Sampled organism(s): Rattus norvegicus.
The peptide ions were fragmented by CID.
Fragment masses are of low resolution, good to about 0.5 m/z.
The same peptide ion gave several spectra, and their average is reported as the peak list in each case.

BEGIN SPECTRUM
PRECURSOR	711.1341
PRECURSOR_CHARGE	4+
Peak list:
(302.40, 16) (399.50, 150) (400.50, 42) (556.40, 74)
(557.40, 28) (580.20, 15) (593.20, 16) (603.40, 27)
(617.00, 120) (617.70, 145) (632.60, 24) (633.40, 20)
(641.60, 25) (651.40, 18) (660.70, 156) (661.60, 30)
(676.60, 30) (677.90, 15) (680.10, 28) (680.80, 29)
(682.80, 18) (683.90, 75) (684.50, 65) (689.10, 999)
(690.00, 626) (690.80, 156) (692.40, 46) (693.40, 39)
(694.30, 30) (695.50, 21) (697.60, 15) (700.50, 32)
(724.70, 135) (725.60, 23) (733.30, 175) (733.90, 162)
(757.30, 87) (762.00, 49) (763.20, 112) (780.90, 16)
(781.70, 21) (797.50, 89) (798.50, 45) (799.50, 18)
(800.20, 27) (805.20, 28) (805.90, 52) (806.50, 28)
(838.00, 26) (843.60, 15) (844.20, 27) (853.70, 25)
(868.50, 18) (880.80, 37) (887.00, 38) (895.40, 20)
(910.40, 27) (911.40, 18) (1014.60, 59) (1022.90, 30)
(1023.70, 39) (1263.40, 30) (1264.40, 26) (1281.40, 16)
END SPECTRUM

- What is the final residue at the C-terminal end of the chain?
  Residue: arginine (R).

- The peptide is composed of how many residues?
  It contains 28 residues.

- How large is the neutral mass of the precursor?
  2840.507 Da, obtained as 4 × (m/z − 1.00728).

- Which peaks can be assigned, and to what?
  y7++: 399.50
b5: 556.40
b5 13C: 557.40
y5: 603.40
y12++: 617.00
y13++: 660.70
y14++: 689.10
y6: 700.50
b14++: 733.30
b15++: 762.00
y23+++: 763.20
y7: 797.50
y7 13C: 798.50
y8: 868.50
b8: 895.40

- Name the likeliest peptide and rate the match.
  * ALELEPLELEGSLAGSPPGLAPPPPPHR, probability 99%

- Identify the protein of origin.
  Proline-rich protein 7 (Prr7, P0C6T3), residues 53 to 80.